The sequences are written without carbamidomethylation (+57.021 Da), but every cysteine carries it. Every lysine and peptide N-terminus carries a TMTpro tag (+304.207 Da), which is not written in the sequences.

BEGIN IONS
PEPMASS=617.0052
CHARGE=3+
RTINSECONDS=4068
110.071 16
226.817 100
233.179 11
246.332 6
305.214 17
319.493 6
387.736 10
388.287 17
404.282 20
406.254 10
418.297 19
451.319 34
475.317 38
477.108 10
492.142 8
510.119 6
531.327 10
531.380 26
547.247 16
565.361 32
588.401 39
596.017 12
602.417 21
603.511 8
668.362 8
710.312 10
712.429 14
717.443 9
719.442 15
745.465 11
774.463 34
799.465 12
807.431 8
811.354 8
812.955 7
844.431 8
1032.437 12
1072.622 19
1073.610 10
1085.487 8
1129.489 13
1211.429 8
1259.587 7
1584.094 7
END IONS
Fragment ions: 774.463 b5; 451.319 y1; 565.361 y2; 531.380 b2; 602.417 b3; 418.297 b1; 305.214 cleaved tag; 712.429 y3; 799.465 y4; 717.443 b4
Leading candidate: LLADGM(ox)ESFNK
Chance of being right: 99%
Formula: C69[13C]14H135N15[15N]4O25S | Calculated mass: 1847.9948 Da | Error: -0.6 ppm | Explained intensity: 30% | Cleavages seen: 9 of 10 | Residues the ladder does not order: M6-E7
Probable co-eluting peptide: VAIMPGYTYGEEGR, charge 3, m/z 616.31; its peaks: 475.317 b2; 547.247 y5; 588.401 b3; 710.312 y6; 719.442 b4; 811.354 y7

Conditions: The protein sample was treated with trypsin for digestion. The data come from Orbitrap Fusion Lumos.